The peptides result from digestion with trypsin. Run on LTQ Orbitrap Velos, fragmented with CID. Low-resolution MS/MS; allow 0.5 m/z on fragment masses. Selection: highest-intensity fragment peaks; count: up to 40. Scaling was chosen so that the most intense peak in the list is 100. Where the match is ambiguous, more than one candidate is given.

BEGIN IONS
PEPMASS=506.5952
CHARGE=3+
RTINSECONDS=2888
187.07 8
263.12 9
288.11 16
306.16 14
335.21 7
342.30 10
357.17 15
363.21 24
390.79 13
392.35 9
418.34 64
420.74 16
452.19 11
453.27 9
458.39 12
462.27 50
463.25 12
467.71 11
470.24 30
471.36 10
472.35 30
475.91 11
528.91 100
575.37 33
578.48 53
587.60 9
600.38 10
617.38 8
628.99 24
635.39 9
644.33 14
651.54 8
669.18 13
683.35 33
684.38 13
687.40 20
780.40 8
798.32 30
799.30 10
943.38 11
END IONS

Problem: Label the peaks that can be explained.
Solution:
363.21 y3
462.27 y4
575.37 y5
418.34 y7²⁺
475.91 y8²⁺
683.35 b7
342.30 b7²⁺
780.40 b8
390.79 b8²⁺
943.38 b9
472.35 b9²⁺
528.91 b10²⁺
578.48 b11²⁺
628.99 b12²⁺
463.25 y4 isotope
684.38 b7 isotope

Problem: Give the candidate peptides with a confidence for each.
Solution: RPAGDADPYLVTSR (confident)

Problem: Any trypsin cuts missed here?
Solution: No, none.

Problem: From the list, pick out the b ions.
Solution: b7, b8, b9, b10, b11 and b12.

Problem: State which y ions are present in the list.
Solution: y3, y4, y5, y7 and y8.